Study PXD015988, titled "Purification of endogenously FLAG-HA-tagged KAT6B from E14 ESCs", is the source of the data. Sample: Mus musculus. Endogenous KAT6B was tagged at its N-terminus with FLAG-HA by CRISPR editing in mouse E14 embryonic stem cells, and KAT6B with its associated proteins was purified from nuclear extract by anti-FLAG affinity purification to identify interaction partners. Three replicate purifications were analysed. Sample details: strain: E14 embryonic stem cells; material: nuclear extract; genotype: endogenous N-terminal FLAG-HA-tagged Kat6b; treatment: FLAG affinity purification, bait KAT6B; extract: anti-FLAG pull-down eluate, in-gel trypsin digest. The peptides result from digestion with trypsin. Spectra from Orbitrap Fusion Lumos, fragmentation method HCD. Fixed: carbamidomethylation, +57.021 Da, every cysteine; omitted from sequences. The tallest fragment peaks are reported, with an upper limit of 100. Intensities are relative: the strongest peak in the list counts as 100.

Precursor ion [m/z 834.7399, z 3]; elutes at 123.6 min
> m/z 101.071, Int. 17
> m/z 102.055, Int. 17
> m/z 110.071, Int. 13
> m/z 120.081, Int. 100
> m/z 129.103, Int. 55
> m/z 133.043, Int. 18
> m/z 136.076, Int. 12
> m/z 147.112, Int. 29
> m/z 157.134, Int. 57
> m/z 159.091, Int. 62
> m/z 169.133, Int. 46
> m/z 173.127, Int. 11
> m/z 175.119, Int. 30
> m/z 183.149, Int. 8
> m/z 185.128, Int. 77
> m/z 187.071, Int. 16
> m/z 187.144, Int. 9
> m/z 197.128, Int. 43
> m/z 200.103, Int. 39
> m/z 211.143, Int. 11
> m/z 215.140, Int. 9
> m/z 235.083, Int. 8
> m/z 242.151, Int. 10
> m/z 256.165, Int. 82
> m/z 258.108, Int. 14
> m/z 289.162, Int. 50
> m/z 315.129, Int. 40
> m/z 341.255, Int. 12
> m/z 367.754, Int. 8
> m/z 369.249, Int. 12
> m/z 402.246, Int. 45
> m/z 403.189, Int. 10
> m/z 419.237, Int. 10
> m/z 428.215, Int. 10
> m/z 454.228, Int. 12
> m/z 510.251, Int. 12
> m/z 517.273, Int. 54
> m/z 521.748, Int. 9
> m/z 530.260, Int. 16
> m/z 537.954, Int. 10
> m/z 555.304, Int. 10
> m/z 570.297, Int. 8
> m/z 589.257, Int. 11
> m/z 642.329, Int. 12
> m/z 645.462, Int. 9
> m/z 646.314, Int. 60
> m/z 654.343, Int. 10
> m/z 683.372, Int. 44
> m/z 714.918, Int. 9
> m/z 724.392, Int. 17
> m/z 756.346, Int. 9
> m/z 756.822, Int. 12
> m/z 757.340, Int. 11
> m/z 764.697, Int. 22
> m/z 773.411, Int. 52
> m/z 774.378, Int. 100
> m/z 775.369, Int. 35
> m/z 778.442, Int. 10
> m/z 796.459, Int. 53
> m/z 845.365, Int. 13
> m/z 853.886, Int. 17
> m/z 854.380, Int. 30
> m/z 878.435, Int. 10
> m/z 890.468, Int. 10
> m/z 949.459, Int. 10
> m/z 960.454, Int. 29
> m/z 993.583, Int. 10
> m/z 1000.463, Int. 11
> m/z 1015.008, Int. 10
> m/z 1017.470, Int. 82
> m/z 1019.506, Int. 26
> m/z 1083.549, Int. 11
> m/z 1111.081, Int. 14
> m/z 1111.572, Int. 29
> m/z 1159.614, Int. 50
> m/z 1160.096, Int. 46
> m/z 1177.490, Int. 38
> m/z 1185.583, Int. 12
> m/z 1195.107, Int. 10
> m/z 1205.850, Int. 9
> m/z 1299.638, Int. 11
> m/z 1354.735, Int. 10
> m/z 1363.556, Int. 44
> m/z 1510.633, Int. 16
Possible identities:
1. ALAIGEQLPVFGECGWQEDINR [99%]
PTMs: only the fixed ones | Precursor error: -1.2 ppm | Intensity explained: 63% | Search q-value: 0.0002 | Source protein: Midasin (Mdn1, A2ANY6)
Peak annotations: 175.119 y1; 289.162 y2; 402.246 y3; 517.273 y4; 646.314 y5; 774.378 y6; 960.454 y7; 1017.470 y8; 589.257 y9^2; 1363.556 y11; 1510.633 y12; 853.886 y14^2; 185.128 b2; 256.165 b3; 369.249 b4; 683.372 b7; 796.459 b8; 757.340 y6-NH3; 845.365 y14-NH3^2; 778.442 b8-H2O; 157.134 a2; 341.255 a4; 169.133 internal-PV-CO; 183.149 internal-LP-CO; 187.071 internal-GE; 197.128 internal-PV; 211.143 internal-LP; 242.151 internal-QL; 258.108 internal-EQ; 315.129 internal-GEQ; 428.215 internal-IGEQ; 530.260 internal-PVFGE; 101.071 imm(Q); 102.055 imm(E); 120.081 imm(F); 133.043 imm(C(cam)); 159.091 imm(W); 854.380 y14^2+i